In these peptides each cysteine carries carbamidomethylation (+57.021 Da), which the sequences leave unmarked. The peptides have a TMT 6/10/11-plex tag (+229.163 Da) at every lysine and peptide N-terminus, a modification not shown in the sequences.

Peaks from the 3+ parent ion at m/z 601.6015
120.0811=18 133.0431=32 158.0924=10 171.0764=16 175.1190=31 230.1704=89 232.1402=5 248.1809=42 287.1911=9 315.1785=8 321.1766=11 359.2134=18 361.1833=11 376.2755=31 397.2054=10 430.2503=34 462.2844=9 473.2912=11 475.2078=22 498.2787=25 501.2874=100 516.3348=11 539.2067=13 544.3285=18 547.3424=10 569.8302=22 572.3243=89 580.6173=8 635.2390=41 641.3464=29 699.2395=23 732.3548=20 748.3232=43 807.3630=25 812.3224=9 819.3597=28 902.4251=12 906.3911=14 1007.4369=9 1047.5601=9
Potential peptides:
1. EAAACTSALCCM[Oxidation]GR 0.99
Modifications: oxidation on M12 | Share of listed intensity explained: 70% | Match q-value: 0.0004 | From protein: 2'-5'-oligoadenylate synthase 3 (OAS3, Q9Y6K5) | Taxon: Homo sapiens | Neutral mass: 1801.783 Da
Explained peaks: 175.1190 (y1), 232.1402 (y2), 539.2067 (y4), 699.2395 (y5), 812.3224 (y6), 359.2134 (b1), 430.2503 (b2), 501.2874 (b3), 572.3243 (b4), 732.3548 (b5), 158.0924 (y1-NH3), 315.1785 (y3-CH4SO), 475.2078 (y4-CH4SO), 635.2390 (y5-CH4SO), 748.3232 (y6-CH4SO), 819.3597 (y7-CH4SO), 906.3911 (y8-CH4SO), 1007.4369 (y9-CH4SO), 902.4251 (b7-H2O), 473.2912 (a3), 544.3285 (a4), 133.0431 (imm. C(cam)), 230.1704 (tag ion)

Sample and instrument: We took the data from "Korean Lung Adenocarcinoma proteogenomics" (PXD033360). The biological source of the sample is Homo sapiens. Conditions of this sample: material: lung tissue; clinical group: never-smoker lung adenocarcinoma without EGFR or ALK alteration; extract: tryptic peptides, high-pH reversed-phase fraction, global proteome; fraction: 22. Cleaved with trypsin. Setup: Q Exactive, HCD.